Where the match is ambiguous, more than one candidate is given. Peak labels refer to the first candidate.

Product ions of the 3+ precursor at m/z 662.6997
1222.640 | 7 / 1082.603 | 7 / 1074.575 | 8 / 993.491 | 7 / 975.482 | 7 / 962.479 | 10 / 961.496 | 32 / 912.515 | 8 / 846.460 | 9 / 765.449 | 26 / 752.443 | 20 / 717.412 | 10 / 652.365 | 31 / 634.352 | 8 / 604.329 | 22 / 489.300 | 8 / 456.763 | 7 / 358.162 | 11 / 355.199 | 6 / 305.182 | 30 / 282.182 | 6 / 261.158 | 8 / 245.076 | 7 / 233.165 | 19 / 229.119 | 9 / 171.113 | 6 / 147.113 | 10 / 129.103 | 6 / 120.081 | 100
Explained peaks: F immonium 120.08, y(9) 961.50, b(6) 652.37, y(3) 305.18, b(7) 765.45, y(6) 604.33, internal IF-CO 233.17, internal IDE 358.16, y(1) 147.11, y(7) 717.41, internal ID 229.12, y(8) 846.46, internal IF 261.16, y(10) 1074.58, b(8) 912.52, y(5) 489.30, b(6)-H2O 634.35, b(8)(2+) 456.76, internal DE 245.08, internal IG 171.11, b(3) 355.20, y(1)-H2O 129.10
Top hit: [Delta:H(2)C(2)]-EKAPSIIFIDELDAIGTK (85%)
Error: +2.6 ppm
Intensity explained: 85%
Backbone bonds with an ion: 11 of 17
Observed mass: 1985.077 Da

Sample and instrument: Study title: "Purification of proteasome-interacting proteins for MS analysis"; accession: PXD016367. organism=Homo sapiens. Formaldehyde cross-linking, lysis with bortezomib, anti-FLAG agarose pull-down, 3xFLAG peptide elution, decrosslinking in LDS buffer, short SDS-PAGE, in-gel trypsin digestion, LC-MS/MS on Q Exactive. The sample: strain: HCT116; material: cells; genotype: PSMD6-EGFP-3xFLAG knock-in (homozygous); treatment: formaldehyde cross-linking 0.2%; extract: anti-FLAG pull-down, FLAG peptide elution. Digestion protease: trypsin. The peptide ions were fragmented by HCD; the mass spectrometer was Q Exactive.